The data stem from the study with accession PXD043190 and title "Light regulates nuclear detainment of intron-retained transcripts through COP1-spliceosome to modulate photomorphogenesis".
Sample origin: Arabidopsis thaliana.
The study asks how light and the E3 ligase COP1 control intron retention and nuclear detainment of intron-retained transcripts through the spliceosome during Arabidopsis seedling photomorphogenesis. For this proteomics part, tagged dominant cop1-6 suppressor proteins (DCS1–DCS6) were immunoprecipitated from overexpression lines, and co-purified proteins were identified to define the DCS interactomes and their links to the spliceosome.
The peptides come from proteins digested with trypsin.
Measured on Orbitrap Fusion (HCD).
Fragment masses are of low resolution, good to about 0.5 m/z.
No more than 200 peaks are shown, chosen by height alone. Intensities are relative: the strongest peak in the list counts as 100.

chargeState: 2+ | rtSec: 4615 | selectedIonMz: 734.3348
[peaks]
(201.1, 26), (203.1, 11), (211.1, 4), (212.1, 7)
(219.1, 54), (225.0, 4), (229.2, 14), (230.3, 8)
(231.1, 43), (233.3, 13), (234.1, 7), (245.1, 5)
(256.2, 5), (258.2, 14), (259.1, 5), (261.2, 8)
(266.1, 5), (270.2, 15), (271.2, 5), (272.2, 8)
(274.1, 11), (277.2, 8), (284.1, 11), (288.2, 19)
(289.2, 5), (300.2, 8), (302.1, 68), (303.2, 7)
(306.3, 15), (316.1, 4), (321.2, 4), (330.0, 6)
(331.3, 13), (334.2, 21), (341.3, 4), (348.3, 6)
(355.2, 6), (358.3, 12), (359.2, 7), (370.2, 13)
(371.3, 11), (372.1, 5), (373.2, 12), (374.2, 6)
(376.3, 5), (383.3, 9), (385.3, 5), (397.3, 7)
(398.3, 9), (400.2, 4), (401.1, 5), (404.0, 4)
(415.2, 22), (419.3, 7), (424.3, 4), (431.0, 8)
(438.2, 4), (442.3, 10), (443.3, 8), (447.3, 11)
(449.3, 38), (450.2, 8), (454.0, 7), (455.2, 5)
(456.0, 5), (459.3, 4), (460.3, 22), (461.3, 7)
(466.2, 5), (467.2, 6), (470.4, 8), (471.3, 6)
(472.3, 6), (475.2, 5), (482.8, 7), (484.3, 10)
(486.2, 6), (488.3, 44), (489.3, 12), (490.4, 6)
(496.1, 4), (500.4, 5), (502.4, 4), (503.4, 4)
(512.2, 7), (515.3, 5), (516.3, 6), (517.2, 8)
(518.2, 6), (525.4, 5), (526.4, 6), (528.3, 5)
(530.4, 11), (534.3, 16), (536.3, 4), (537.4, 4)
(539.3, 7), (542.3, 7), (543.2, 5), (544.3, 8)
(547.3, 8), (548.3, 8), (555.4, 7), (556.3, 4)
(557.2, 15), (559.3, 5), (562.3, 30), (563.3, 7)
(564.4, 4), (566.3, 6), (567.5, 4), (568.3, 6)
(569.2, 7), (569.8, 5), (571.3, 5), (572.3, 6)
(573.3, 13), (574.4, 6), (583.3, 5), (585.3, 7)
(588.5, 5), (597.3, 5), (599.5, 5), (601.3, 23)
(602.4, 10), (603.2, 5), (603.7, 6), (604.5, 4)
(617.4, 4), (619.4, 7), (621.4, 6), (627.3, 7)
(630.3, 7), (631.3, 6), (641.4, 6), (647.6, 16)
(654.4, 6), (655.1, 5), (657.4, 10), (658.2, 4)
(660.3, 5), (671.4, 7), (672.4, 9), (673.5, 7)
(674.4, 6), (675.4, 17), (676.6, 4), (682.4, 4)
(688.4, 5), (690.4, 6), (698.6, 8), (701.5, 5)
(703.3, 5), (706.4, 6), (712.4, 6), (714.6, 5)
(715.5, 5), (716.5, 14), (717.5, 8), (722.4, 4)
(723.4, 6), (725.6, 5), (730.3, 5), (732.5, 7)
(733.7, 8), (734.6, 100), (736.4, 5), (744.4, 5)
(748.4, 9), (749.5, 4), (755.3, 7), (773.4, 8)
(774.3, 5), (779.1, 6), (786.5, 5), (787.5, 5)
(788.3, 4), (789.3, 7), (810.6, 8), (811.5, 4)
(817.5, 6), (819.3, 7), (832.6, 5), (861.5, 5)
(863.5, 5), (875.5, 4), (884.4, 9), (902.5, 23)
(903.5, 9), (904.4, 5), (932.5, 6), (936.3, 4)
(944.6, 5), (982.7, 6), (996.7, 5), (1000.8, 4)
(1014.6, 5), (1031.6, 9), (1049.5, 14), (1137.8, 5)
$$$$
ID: DDAWLDGEFISTV
Confidence: very strong, 99%
Lower-ranked matches: nothing close
Modified residues: none; Matched intensity: 24%; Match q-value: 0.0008; Peptide ends: one end was not made by the enzyme
Fragment matches: 302.1 -> b3; 219.1 -> y2; 488.3 -> b4; 231.1 -> b2; 902.5 -> b8; 601.3 -> b5; 460.3 -> a4; 288.2 -> y3-H2O; 306.3 -> y3; 1049.5 -> b9; 573.3 -> a5; 489.3 -> b4 isotope; 284.1 -> b3-H2O; 274.1 -> a3; 602.4 -> b5 isotope; 903.5 -> b8 isotope; 884.4 -> b8-H2O; 773.4 -> b7; 419.3 -> y4; 566.3 -> y5; 774.3 -> b7 isotope; 583.3 -> b5-H2O